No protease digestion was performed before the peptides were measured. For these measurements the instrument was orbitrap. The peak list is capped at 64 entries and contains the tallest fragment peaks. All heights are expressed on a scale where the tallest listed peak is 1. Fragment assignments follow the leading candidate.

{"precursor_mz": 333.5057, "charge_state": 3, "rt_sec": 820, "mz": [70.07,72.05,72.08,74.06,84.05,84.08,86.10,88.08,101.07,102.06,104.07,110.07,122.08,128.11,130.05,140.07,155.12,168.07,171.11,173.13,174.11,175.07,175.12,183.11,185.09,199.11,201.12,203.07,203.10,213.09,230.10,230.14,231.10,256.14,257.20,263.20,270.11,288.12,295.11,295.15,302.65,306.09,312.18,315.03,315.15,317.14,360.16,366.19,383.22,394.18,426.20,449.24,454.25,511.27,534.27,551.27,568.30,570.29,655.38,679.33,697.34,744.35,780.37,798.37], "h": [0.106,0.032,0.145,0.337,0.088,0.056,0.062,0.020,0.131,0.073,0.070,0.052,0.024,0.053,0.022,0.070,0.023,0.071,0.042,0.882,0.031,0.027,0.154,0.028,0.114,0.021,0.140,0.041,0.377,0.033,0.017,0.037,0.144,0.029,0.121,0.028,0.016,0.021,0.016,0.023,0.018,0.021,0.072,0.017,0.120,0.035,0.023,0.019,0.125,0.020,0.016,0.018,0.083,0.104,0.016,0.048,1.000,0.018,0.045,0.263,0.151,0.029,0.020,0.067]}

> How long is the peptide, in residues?
Its length is 10 residues.

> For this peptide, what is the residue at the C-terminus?
Arginine (R).

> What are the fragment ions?
* 175.12 = y1 +R
* 312.18 = y2 +H
* 383.22 = y3 +A
* 454.25 = y4 +A
* 511.27 = y5 +G
* 256.14 = y5^2
* 568.30 = y6 +G
* 697.34 = y7 +E
* 449.24 = y9^2 +VT
* 201.12 = b2 +TV
* 295.15 = y2-NH3
* 366.19 = y3-NH3
* 551.27 = y6-NH3
* 679.33 = y7-H2O
* 780.37 = y8-H2O
* 183.11 = b2-H2O
* 74.06 = a1
* 173.13 = a2
* 203.10 = int TE-CO
* 213.09 = int TE-H2O
* 231.10 = int TE
* 270.11 = int TEG-H2O
* 288.12 = int TEG
* 72.08 = V immonium
* 84.05 = E-H2O immonium
* 102.06 = E immonium
* 110.07 = H immonium

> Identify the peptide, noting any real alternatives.
- TVTEGGAAHR - 99%

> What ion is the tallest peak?
m/z 568.30 corresponds to y6, i.e. the last 6 residues (GGAAHR), charge 1+.

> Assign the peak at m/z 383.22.
m/z 383.22 = y3; the last 3 residues (AHR), charge 1+.